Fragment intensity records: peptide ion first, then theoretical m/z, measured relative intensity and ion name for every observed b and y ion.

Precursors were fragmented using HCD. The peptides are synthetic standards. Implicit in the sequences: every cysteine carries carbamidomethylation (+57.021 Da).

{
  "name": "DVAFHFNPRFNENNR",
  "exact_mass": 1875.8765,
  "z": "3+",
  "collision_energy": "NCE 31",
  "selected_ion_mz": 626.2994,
  "peaks": {"1046.5126": [1, "y8"], "881.4321": [1, "y14(2+)"], "851.8896": [1, "b14(2+)"], "831.8978": [75, "y13(2+)"], "796.3793": [51, "y12(2+)"], "794.8682": [1, "b13(2+)"], "793.3588": [4, "y6"], "737.8467": [1, "b12(2+)"], "722.8451": [100, "y11(2+)"], "717.3355": [2, "b6"], "673.3254": [1, "b11(2+)"], "654.3156": [98, "y10(2+)"], "646.2903": [4, "y5"], "616.3040": [1, "b10(2+)"], "580.7814": [27, "y9(2+)"], "570.2671": [6, "b5"], "542.7698": [1, "b9(2+)"], "532.2474": [4, "y4"], "523.7599": [20, "y8(2+)"], "475.2336": [2, "y7(2+)"], "433.2082": [2, "b4"], "403.2048": [7, "y3"], "289.1619": [1, "y2"], "286.1397": [50, "b3"], "215.1026": [69, "b2"], "175.1190": [8, "y1"]}
}

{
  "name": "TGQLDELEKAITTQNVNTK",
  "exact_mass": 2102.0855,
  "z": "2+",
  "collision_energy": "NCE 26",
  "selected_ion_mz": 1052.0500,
  "peaks": {"1346.7274": [18, "y12"], "1217.6848": [53, "y11"], "1198.6313": [93, "b11"], "1089.5898": [98, "y10"], "1085.5474": [64, "b10"], "1018.5527": [71, "y9"], "978.9973": [39, "b18(2+)"], "905.4687": [100, "y8"], "886.4153": [22, "b8"], "804.4210": [58, "y7"], "703.3734": [14, "y6"], "644.2886": [16, "b6"], "575.3148": [21, "y5"], "362.2034": [53, "y3"], "287.1350": [17, "b3"], "248.1605": [14, "y2"]}
}

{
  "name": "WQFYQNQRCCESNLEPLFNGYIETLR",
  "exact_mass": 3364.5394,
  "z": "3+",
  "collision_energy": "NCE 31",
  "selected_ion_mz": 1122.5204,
  "peaks": {"1765.9119": [2, "y15"], "1678.8799": [2, "y14"], "1600.6420": [3, "b11"], "1564.8369": [4, "y13"], "1526.2080": [7, "y24(2+)"], "1471.5994": [2, "b10"], "1451.7529": [16, "y12"], "1371.1421": [2, "y22(2+)"], "1322.7103": [100, "y11"], "1307.1129": [4, "y21(2+)"], "1250.0914": [2, "y20(2+)"], "1225.6576": [9, "y10"], "1186.0621": [2, "y19(2+)"], "1151.5381": [3, "b8"], "1112.5735": [24, "y9"], "1022.4254": [2, "b15(2+)"], "965.5051": [25, "y8"], "957.9042": [5, "b14(2+)"], "901.3621": [7, "b13(2+)"], "867.3784": [2, "b6"], "851.4622": [16, "y7"], "844.3406": [3, "b12(2+)"], "800.8246": [6, "b11(2+)"], "794.4407": [5, "y6"], "753.3355": [2, "b5"], "736.3033": [3, "b10(2+)"], "661.8588": [19, "y11(2+)"], "631.3774": [8, "y5"], "625.2769": [2, "b4"], "518.2933": [7, "y4"], "462.2136": [13, "b3"], "389.2507": [8, "y3"], "315.1452": [37, "b2"], "288.2030": [2, "y2"], "175.1190": [7, "y1"]}
}

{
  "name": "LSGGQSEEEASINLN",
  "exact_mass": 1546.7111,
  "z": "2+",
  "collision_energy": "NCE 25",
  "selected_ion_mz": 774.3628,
  "peaks": {"1302.5808": [67, "b13"], "1188.5378": [20, "b12"], "1075.4539": [41, "b11"], "988.4218": [57, "b10"], "917.3847": [34, "b9"], "788.3421": [25, "b8"], "659.2995": [16, "b7"], "631.3409": [18, "y6"], "560.3038": [28, "y5"], "443.2249": [54, "b5"], "360.1878": [58, "y3"], "315.1663": [35, "b4"], "246.1448": [100, "y2"], "201.1234": [16, "b2"], "133.0608": [84, "y1"]}
}

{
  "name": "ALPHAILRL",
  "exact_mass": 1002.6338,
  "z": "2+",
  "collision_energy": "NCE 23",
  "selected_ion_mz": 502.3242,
  "peaks": {"819.5200": [10, "y7"], "722.4672": [3, "y6"], "716.4454": [1, "b7"], "603.3613": [1, "b6"], "585.4083": [6, "y5"], "514.3712": [2, "y4"], "490.2773": [1, "b5"], "466.8056": [1, "y8(2+)"], "436.7769": [2, "b8(2+)"], "419.2401": [1, "b4"], "410.2636": [100, "y7(2+)"], "361.7372": [2, "y6(2+)"], "288.2030": [1, "y2"], "282.1812": [1, "b3"], "185.1284": [3, "b2"]}
}

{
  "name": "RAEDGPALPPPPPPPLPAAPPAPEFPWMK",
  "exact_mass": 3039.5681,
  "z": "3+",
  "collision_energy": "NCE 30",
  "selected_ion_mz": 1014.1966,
  "peaks": {"1842.9612": [6, "y17"], "1745.9083": [8, "y16"], "1648.8556": [3, "y15"], "1602.8639": [10, "b16"], "1438.7188": [19, "y13"], "1341.6660": [3, "y12"], "1295.6743": [7, "b13"], "1270.6289": [8, "y11"], "1199.5918": [60, "y10"], "1198.6215": [12, "b12"], "1102.5391": [20, "y9"], "1101.5687": [18, "b11"], "1067.5634": [5, "y20(2+)"], "1019.0370": [13, "y19(2+)"], "1005.4863": [10, "y8"], "1004.5160": [14, "b10"], "970.5106": [19, "y18(2+)"], "934.4492": [21, "y7"], "921.9842": [20, "y17(2+)"], "907.4632": [15, "b9"], "873.4578": [16, "y16(2+)"], "810.4105": [100, "b8"], "708.3538": [7, "y5"], "697.3264": [21, "b7"], "696.8671": [3, "b14(2+)"], "648.3408": [11, "b13(2+)"], "600.2995": [38, "y10(2+)"], "599.8144": [22, "b12(2+)"], "561.2853": [26, "y4"], "551.2880": [25, "b11(2+)"], "529.2365": [2, "b5"], "503.2468": [10, "y8(2+)"], "502.7616": [16, "b10(2+)"], "472.2150": [23, "b4"], "454.2352": [26, "b9(2+)"], "405.7089": [13, "b8(2+)"], "278.1533": [6, "y2"], "147.1128": [7, "y1"]}
}

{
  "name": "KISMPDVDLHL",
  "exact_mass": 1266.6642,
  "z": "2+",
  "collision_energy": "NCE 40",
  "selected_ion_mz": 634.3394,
  "peaks": {"1139.5765": [1, "y10"], "1026.4924": [7, "y9"], "999.5179": [2, "b9"], "939.4604": [2, "y8"], "886.4339": [7, "b8"], "808.4199": [17, "y7"], "771.4069": [1, "b7"], "711.3672": [3, "y6"], "672.3385": [3, "b6"], "596.3402": [7, "y5"], "497.2718": [10, "y4"], "460.2588": [6, "b4"], "404.7136": [2, "y7(2+)"], "382.2449": [19, "y3"], "329.2183": [5, "b3"], "269.1608": [100, "y2"], "242.1863": [11, "b2"], "132.1019": [2, "y1"]}
}

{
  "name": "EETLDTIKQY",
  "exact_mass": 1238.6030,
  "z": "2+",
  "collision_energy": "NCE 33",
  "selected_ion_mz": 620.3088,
  "peaks": {"1058.5364": [8, "b9"], "981.5251": [32, "y8"], "930.4778": [4, "b8"], "880.4775": [25, "y7"], "767.3934": [81, "y6"], "689.2988": [8, "b6"], "652.3665": [28, "y5"], "551.3188": [23, "y4"], "438.2347": [100, "y3"], "360.1401": [25, "b3"], "310.1397": [38, "y2"], "259.0925": [57, "b2"], "182.0812": [49, "y1"]}
}

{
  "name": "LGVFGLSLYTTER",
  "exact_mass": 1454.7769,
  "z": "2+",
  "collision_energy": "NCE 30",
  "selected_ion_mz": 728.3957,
  "peaks": {"1342.7002": [8, "y12"], "1186.6102": [63, "y10"], "1039.5419": [94, "y9"], "982.5204": [23, "y8"], "869.4363": [100, "y7"], "782.4043": [28, "y6"], "669.3203": [36, "y5"], "593.8088": [4, "y10(2+)"], "587.3552": [4, "b6"], "506.2569": [22, "y4"], "474.2711": [13, "b5"], "417.2496": [3, "b4"], "405.2092": [12, "y3"], "304.1616": [11, "y2"], "270.1812": [43, "b3"], "175.1190": [22, "y1"], "171.1128": [24, "b2"]}
}

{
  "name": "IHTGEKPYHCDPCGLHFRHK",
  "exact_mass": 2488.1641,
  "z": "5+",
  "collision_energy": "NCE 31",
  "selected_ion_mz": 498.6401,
  "peaks": {"912.4145": [4, "y14(2+)"], "894.5057": [5, "y7"], "826.8508": [4, "b14(2+)"], "782.3564": [8, "y12(2+)"], "747.0143": [5, "y18(3+)"], "724.4001": [10, "y5"], "713.8270": [15, "y11(2+)"], "713.3317": [6, "y17(3+)"], "669.7984": [8, "b11(2+)"], "666.3569": [3, "b6"], "651.3104": [4, "y15(3+)"], "633.8116": [6, "y10(2+)"], "608.6121": [30, "y14(3+)"], "587.3412": [17, "y4"], "576.2982": [100, "y9(2+)"], "538.2620": [11, "b5"], "532.2696": [5, "b9(2+)"], "527.7718": [11, "y8(2+)"], "521.9067": [11, "y12(3+)"], "479.2190": [2, "b12(3+)"], "476.2204": [18, "y11(3+)"], "463.7402": [4, "b8(2+)"], "447.7565": [10, "y7(2+)"], "446.8680": [32, "b11(3+)"], "440.2728": [4, "y3"], "409.2194": [3, "b4"], "384.5345": [12, "y9(3+)"], "362.7037": [8, "y5(2+)"], "355.1822": [3, "b9(3+)"], "352.1979": [7, "b3"], "284.1717": [6, "y2"], "251.1503": [46, "b2"], "147.1128": [11, "y1"]}
}

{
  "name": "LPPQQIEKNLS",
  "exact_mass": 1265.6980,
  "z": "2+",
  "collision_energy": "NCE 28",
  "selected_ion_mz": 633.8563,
  "peaks": {"1161.6626": [1, "b10"], "1153.6212": [1, "y10"], "1056.5684": [31, "y9"], "1048.5786": [2, "b9"], "959.5156": [1, "y8"], "934.5356": [5, "b8"], "831.4570": [2, "y7"], "806.4407": [5, "b7"], "703.3985": [2, "y6"], "677.3981": [5, "b6"], "590.3144": [4, "y5"], "581.3350": [12, "b10(2+)"], "577.3142": [100, "y10(2+)"], "564.3140": [6, "b5"], "528.7878": [18, "y9(2+)"], "524.7929": [19, "b9(2+)"], "480.2614": [1, "y8(2+)"], "467.7715": [2, "b8(2+)"], "461.2718": [4, "y4"], "436.2554": [2, "b4"], "333.1768": [1, "y3"], "308.1969": [1, "b3"], "219.1339": [3, "y2"], "211.1441": [22, "b2"], "106.0499": [1, "y1"]}
}